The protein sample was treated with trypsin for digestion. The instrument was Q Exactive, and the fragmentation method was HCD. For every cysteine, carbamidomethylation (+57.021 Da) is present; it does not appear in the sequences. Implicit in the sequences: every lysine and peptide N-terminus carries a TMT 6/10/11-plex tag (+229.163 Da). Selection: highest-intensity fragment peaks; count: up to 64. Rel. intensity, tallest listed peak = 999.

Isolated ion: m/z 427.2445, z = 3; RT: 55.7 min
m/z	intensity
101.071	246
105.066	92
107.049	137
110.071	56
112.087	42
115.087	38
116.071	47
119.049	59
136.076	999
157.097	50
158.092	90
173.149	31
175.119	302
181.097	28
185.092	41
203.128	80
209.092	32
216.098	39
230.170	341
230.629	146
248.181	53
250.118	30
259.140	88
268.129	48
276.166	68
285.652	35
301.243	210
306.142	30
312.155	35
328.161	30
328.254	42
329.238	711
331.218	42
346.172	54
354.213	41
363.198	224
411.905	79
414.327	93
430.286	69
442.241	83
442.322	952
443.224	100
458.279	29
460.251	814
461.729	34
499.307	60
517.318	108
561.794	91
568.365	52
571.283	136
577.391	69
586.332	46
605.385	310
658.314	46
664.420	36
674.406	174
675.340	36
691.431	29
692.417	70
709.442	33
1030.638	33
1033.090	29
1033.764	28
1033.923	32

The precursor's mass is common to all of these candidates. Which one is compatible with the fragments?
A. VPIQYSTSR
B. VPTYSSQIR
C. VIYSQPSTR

Best fit: C
In terms of matched b and y ions, the counts are 3 for A, 2 for B and 10 for C.

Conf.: 99%
What each peak is: 101.071 [Q immonium]; 112.087 [R-NH3 immonium]; 136.076 [Y immonium]; 157.097 [internal PS-CO]; 158.092 [y1-NH3]; 175.119 [y1]; 185.092 [internal PS]; 216.098 [internal SQ]; 230.170 [tag ion]; 230.629 [y4++]; 259.140 [y2-NH3]; 276.166 [y2]; 285.652 [y5-H2O++]; 301.243 [a1]; 329.238 [b1]; 346.172 [y3-NH3]; 363.198 [y3]; 414.327 [a2]; 442.241 [y4-H2O]; 442.322 [b2]; 443.224 [y4-NH3]; 460.251 [y4]; 571.283 [y5-NH3]; 577.391 [a3]; 605.385 [b3]; 658.314 [y6-NH3]; 664.420 [a4]; 674.406 [b4-H2O]; 675.340 [y6]; 692.417 [b4]